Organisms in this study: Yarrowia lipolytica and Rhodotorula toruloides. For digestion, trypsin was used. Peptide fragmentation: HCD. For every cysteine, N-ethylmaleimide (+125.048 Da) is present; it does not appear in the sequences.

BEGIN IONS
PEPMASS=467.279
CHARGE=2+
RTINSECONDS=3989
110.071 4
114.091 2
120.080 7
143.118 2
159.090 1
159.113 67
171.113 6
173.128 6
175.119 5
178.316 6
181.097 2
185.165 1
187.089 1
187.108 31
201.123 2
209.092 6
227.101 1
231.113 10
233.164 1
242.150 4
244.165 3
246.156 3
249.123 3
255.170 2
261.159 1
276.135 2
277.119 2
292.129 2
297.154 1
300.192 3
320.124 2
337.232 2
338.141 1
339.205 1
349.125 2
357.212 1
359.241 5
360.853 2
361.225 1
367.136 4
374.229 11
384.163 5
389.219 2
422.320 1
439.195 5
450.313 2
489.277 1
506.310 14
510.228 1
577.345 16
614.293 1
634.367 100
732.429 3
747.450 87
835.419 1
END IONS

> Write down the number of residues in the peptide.
It contains 9 residues.

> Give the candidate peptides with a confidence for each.
SVIGAFLAR (confidence 0.99)

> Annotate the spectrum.
y1 +R 175.119; y2 +A 246.156; y3 +L 359.241; y4 +F 506.310; y5 +A 577.345; y6 +G 634.367; y7 +I 747.450; y7^2+ 374.229; b2 +SV 187.108; b3 +I 300.192; b4 +G 357.212; y4-NH3 489.277; b4-H2O 339.205; a2 159.113; internal IG-CO 143.118; internal IG 171.113; internal FL-CO 233.164; internal IGA 242.150; internal FL 261.159; internal GAF 276.135; internal IGAF 389.219; imm(F) 120.080

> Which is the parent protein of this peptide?
Serine/threonine-protein phosphatase (Rt10032_c25g6763, A0A511KS71, Rhodotorula toruloides), residues 402 to 410; it is shared, with other genes numbering 2.